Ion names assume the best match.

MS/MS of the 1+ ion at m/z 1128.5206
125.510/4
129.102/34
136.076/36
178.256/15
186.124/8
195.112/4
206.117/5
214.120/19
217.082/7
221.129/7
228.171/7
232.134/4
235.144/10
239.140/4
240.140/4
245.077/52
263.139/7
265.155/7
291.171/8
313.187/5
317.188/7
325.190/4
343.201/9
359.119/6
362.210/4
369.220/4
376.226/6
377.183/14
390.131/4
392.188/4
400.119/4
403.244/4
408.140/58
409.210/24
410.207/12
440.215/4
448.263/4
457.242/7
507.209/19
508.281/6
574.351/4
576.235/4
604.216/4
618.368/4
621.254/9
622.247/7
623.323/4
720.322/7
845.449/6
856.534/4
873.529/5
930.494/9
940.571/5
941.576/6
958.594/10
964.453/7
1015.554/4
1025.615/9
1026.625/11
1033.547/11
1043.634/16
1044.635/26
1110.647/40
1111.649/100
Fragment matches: y3 +KDF (409.210); y4 +V (508.281); b2 +DE (245.077); b3 +Y (408.140); b4 +V (507.209); b5 +N (621.254); b6 +V (720.322); a2 (217.082); internal VNV (313.187); internal VKD (343.201); internal YVN (377.183); internal NVKD (457.242); imm. Y (136.076)
Peptide: DEYVNVKDF (confident, 99%)
Theoretical neutral mass: 1127.5135 Da | Error: -0.2 ppm | Explained intensity: 33% | Bonds covered: 5 of 8 | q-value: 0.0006 | Protein match: Programmed cell death 6-interacting protein (PDCD6IP, Q8WUM4) | Taxon: Homo sapiens | Precursor neutral mass: 1127.513 Da | Stretches of unproven order: D1-E2, K7-F9

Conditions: Sample origin: Homo sapiens. Recorded for this sample: clinical group: acute myeloid leukemia; extract: HLA-bound peptides (immunoprecipitation). Data were acquired on peptides that had not been treated with a protease. For these spectra the fragmentation method was HCD.